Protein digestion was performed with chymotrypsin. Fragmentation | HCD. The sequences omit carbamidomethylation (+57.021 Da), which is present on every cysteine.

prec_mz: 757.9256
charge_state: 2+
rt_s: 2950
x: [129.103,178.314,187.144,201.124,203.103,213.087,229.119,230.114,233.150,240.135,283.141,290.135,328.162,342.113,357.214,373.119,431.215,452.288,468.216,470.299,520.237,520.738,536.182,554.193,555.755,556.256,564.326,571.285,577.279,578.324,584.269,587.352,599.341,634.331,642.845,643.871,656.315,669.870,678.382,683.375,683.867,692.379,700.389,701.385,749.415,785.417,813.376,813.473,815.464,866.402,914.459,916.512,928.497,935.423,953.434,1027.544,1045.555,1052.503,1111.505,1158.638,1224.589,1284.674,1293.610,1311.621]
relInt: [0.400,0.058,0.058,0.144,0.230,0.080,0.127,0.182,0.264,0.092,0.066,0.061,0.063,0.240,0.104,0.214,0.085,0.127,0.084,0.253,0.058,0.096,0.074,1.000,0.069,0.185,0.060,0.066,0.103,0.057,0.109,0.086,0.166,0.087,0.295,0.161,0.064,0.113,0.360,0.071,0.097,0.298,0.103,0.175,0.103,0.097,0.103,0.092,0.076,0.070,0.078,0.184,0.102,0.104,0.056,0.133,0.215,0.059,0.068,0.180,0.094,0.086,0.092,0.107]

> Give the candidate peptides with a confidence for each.
VEKLETLDKNNVL 0.99

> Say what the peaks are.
[(201.124, "a2"), (229.119, "b2"), (328.162, "int. NNV"), (357.214, "b3"), (452.288, "b4-H2O"), (470.299, "b4"), (587.352, "y5"), (599.341, "b5"), (634.331, "b11-NH3++"), (642.845, "b11++"), (643.871, "y11++"), (683.867, "b12-NH3++"), (692.379, "b12++"), (700.389, "b6"), (749.415, "precursor-NH3++"), (813.473, "b7"), (815.464, "y7"), (916.512, "y8"), (928.497, "b8"), (1027.544, "y9-H2O"), (1045.555, "y9"), (1158.638, "y10"), (1284.674, "b11")]